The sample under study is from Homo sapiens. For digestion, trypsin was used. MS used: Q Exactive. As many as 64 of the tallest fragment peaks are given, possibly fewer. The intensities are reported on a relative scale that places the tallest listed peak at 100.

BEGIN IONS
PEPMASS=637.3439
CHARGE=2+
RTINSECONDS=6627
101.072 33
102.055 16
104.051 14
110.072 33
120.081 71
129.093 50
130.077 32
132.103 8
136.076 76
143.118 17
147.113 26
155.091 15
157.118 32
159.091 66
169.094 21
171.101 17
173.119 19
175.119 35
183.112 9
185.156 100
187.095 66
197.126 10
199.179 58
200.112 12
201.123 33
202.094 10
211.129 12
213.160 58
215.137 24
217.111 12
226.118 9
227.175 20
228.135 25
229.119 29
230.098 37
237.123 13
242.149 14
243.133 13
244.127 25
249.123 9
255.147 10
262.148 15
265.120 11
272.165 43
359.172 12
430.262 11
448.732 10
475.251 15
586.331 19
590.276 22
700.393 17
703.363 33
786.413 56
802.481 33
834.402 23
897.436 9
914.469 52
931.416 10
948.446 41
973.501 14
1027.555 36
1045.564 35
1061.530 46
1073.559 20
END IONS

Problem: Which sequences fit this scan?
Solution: VLLNMLDNVDK (confidence 0.99)

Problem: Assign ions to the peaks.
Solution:
213.160 b2
1061.530 y9
948.446 y8
703.363 y6
147.113 y1
244.127 y2-H2O
834.402 y7
590.276 y5
475.251 y4
104.051 imm(M)
931.416 y8-NH3

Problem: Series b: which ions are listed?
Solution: b2.

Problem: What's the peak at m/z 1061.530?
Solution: m/z 1061.530, ion y9, the last 9 residues (LNMLDNVDK), charge 1+.